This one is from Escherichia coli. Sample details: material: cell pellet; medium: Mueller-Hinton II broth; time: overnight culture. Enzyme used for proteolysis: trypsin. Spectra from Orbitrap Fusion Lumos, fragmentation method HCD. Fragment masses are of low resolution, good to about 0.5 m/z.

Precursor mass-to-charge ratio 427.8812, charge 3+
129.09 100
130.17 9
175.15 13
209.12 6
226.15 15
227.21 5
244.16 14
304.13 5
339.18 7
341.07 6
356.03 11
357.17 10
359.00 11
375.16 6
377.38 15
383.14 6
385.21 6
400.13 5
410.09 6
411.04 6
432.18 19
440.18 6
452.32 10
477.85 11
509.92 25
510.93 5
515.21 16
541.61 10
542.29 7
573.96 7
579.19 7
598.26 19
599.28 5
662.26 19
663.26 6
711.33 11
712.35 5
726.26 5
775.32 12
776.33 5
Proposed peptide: AKDKIM[+15.9949]M[+15.9949]GAER, 90%
Molecular formula: C51H92N16O18S2; Precursor error: +0.1 ppm; Cleavages seen: 7 of 10; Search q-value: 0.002; Order taken from the database: A1-K2, D3-I5
Peak annotations:
- 175.15: y1
- 304.13: y2
- 375.16: y3
- 432.18: y4
- 579.19: y5
- 726.26: y6
- 541.61: y9^2+